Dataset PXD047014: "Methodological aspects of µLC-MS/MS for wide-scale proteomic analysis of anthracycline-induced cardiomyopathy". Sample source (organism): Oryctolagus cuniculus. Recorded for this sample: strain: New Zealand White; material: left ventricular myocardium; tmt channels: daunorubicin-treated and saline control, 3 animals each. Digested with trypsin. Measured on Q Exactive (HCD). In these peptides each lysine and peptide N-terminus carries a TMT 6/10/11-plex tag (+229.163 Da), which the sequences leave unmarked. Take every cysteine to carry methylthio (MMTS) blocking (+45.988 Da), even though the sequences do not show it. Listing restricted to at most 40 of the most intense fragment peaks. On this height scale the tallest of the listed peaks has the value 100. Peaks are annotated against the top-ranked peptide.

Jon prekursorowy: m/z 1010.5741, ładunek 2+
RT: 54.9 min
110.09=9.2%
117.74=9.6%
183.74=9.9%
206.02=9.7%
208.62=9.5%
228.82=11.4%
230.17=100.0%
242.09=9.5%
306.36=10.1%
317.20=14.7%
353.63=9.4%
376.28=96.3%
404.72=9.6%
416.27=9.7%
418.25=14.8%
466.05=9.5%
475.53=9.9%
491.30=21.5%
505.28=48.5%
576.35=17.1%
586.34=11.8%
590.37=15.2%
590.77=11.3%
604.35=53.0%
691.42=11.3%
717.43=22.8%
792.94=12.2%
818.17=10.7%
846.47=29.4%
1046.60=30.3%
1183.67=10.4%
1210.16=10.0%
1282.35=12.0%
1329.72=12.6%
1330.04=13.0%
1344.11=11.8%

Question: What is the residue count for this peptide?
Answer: Peptide length = 15 residues.

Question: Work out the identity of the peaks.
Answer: intact tag at 230.17, b1 at 317.20, y1 at 376.28, b2 at 418.25, y2 at 491.30, b3 at 505.28, a4 at 576.35, b4-H2O at 586.34, y3 at 590.37, b4 at 604.35, y4 at 691.42, b5 at 717.43, y13-H2O++ at 792.94, b6 at 846.47, y8 at 1046.60, b11 at 1329.72

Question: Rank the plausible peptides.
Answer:
  STSVIEQGGIQTVDK (firm, 99%)

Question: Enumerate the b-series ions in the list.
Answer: b1, b2, b3, b4, b5, b6 and b11.

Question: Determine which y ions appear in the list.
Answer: y1, y2, y3, y4 and y8.